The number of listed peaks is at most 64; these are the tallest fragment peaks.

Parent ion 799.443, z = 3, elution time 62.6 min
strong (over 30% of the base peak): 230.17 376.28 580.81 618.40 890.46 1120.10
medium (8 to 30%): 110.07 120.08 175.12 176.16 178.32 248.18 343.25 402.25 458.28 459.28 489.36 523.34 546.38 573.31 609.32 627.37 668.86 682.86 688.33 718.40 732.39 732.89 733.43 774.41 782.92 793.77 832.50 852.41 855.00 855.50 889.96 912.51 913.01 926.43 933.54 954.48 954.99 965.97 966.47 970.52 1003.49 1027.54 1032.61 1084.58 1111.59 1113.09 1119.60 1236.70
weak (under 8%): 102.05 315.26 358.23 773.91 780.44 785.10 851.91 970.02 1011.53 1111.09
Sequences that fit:
  [TMT6plex]-IDDDK[TMT6plex]DGFVTVDELK[TMT6plex] (near certain, 99%)
Modified residues: a TMT 6/10/11-plex tag on the N-terminus, a TMT 6/10/11-plex tag on K5 and a TMT 6/10/11-plex tag on K15
Chemical formula: C98[13C]12H177N20[15N]3O35
Intensity explained: 66%
Backbone bonds with an ion: 13 of 14
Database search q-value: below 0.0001
Source protein: Calumenin (Calu, O35887)
Protein positions: 80-94
Observed mass: 2395.307 Da
What each peak is: 230.17 tag ion, 376.28 y1, 580.81 b6^2, 890.46 b12^2 iso1, 618.40 y3, 682.86 b8^2, 933.54 y6, 855.50 y11^2 iso1, 733.43 y4, 688.33 b4, 120.08 imm. F, 889.96 b12^2, 573.31 b3, 489.36 y2, 855.00 y11^2, 793.77 precursor-17^3, 732.89 b9^2 iso1, 1236.70 y9, 954.99 b13^2 iso1, 458.28 b2, 343.25 b1, 832.50 y5, 970.52 y13^2 iso1, 732.39 b9^2, 1032.61 y7, 774.41 b10-18^2 iso1, 1027.54 y14^2, 782.92 b10^2, 912.51 y12^2, 609.32 b7^2, 954.48 b13^2, 970.02 y13^2, 315.26 a1, 773.91 b10-18^2, 102.05 imm. E

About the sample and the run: The sample derives from Mus musculus. Sample details: strain: C57BL/6J; material: quadriceps muscle; extract: TiO2 phosphopeptide enrichment (acetyl-lysine flow-through); sex: female; mixed groups: young, aged, aged + Corylin, pooled reference. The digest was prepared with trypsin. Instrument | Orbitrap Fusion Lumos.